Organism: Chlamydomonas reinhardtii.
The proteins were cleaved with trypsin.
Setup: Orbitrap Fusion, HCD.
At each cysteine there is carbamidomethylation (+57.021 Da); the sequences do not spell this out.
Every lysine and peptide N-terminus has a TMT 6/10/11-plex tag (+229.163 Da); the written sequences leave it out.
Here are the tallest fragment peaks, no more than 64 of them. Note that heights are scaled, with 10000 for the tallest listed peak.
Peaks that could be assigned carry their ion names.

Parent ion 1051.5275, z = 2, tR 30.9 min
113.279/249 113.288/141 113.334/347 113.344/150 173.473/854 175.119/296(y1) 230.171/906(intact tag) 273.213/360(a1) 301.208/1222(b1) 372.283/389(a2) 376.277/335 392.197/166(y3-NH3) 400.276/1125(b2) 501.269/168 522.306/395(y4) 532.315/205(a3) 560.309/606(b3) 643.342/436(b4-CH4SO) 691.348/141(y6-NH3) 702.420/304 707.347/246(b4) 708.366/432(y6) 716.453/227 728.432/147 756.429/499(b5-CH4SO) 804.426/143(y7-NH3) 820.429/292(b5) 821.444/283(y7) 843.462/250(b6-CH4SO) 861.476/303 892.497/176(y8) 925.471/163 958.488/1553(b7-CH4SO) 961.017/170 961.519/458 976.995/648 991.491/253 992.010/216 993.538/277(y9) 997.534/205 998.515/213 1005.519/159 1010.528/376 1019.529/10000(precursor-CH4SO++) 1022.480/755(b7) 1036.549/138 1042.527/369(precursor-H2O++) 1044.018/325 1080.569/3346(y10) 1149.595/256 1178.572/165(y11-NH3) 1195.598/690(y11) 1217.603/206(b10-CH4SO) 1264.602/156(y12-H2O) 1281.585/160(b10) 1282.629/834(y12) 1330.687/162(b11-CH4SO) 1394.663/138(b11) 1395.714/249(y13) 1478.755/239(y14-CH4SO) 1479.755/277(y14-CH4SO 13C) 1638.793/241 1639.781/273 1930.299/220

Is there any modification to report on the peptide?
Yes. Modification(s): oxidation on M4 and deamidation on N7.

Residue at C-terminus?
Arginine, i.e. R.

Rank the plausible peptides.
AVCM(ox)ISN(deam)STAIGEIFSR (prob. 99%)

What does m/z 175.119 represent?
m/z 175.119 is y1: the last residue (R), charge 1+.